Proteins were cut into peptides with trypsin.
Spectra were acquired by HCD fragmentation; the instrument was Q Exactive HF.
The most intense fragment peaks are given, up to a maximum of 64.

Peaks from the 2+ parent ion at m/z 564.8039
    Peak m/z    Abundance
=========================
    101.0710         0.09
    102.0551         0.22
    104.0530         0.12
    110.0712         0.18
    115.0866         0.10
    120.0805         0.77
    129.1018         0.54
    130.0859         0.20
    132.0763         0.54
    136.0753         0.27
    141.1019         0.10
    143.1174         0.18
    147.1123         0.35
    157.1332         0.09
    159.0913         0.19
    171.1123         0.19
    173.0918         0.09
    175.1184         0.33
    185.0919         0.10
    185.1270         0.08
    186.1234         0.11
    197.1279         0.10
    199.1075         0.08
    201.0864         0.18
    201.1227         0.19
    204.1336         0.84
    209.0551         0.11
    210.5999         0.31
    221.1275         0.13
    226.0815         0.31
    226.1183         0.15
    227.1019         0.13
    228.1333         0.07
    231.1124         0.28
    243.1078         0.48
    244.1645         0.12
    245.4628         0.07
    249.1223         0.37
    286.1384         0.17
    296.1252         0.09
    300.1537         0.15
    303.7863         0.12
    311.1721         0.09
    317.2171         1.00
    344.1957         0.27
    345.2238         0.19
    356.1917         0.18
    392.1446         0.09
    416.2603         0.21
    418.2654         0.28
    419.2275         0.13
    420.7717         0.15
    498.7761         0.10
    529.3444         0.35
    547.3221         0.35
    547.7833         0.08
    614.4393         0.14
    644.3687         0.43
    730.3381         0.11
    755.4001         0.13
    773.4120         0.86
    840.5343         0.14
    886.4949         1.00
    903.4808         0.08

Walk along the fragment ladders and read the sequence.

The precursor ion at m/z 564.8039 carries charge 2+, so its neutral mass is 1127.593 Da.

y series from the C-terminal end, starting value H2O + H+ (19.018):
y1 175.1184: +156.1006 = R
y3 345.2238: +170.1054 = a gap that could be A + V, or G + L/I
y4 416.2603: +71.0365 = A
y5 529.3444: +113.0841 = L/I
y6 644.3687: +115.0243 = D
y7 773.4120: +129.0433 = E
y8 886.4949: +113.0829 = L/I
How far from the last y ion to MH+? 242.11 = a gap that could be N + Q

b series (read from the N-terminus; start 1.007, a proton):
b2 243.1078: +242.1005 = a gap that could be N + Q
b3 356.1917: +113.0839 = L/I

From these steps alone: {242.1005}LEDLA{170.1054}R. Read L as L or I.

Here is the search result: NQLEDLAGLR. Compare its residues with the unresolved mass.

- NQ: calculated 242.102, observed 242.1005
- GL: calculated 170.106, observed 170.1054
Its calculated mass is 1127.593 Da, and the precursor gives 1127.593.

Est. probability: 99%
Peak identities:
  101.0710 imm. Q
  102.0551 imm. E
  175.1184 y1
  226.0815 b2-17
  243.1078 b2
  300.1537 internal-DLA
  345.2238 y3
  356.1917 b3
  416.2603 y4
  498.7761 y9-18^2+
  529.3444 y5
  644.3687 y6
  755.4001 y7-18
  773.4120 y7
  886.4949 y8